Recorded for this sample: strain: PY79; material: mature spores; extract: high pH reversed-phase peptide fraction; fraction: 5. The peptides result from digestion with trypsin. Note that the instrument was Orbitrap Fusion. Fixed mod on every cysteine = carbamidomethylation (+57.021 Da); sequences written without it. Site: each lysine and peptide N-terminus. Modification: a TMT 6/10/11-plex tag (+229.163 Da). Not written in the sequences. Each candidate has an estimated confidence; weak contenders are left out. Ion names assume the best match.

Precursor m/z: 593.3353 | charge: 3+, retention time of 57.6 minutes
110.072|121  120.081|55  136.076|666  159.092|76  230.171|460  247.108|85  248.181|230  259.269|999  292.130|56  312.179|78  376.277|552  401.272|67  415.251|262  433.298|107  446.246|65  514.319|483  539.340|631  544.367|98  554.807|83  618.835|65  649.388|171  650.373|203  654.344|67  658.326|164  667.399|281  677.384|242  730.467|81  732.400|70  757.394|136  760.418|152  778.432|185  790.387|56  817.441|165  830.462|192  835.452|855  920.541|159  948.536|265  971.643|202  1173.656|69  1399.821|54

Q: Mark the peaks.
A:
y1 +K 376.277
y2 +Y 539.340
y3 +Q 667.399
y4 +Y 830.462
b2 +GQ 415.251
b3 +V 514.319
b4 +Y 677.384
b5 +T 778.432
b6 +G 835.452
b7 +L 948.536
y3-H2O 649.388
y3-NH3 650.373
b5-H2O 760.418
b6-H2O 817.441
a7 920.541
internal YQ 292.130
Imm-Y 136.076
whole tag 230.171

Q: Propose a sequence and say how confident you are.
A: GQVYTGLYQYK
How sure: 99%